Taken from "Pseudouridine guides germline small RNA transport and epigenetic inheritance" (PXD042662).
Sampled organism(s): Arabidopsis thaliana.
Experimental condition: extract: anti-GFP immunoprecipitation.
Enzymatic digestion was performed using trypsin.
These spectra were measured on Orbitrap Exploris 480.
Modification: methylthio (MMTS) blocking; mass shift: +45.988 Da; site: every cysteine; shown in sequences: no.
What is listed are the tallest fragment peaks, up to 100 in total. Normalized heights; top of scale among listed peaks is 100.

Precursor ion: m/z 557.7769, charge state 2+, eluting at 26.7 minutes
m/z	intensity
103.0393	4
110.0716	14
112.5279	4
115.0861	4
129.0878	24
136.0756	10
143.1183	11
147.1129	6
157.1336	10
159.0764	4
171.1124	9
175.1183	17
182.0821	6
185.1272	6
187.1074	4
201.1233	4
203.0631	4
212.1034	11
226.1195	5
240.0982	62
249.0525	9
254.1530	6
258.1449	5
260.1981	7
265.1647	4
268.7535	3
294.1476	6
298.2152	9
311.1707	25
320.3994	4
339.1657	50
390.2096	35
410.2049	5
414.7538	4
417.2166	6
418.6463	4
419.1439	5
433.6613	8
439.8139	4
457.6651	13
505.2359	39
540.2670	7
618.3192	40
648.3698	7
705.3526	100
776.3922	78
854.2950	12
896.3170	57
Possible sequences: {"[Gln->pyro-Glu]-QQVASLDSQR": 0.99}
PTMs: cyclisation to pyroglutamate on the N-terminus
Chemical formula: C45H75N15O18
Theoretical neutral mass: 1113.5415 Da
Mass error: -2.0 ppm
Intensity explained: 64%
Annotated peaks: y(6) 705.3526, y(7) 776.3922, b(2) 240.0982, b(3) 339.1657, y(5) 618.3192, y(4) 505.2359, y(3) 390.2096, a(3) 311.1707, y(1) 175.1183, a(2) 212.1034, VA-CO internal 143.1183, VA internal 171.1124, b(4) 410.2049, VAS internal 258.1449, SL internal 201.1233, AS internal 159.0764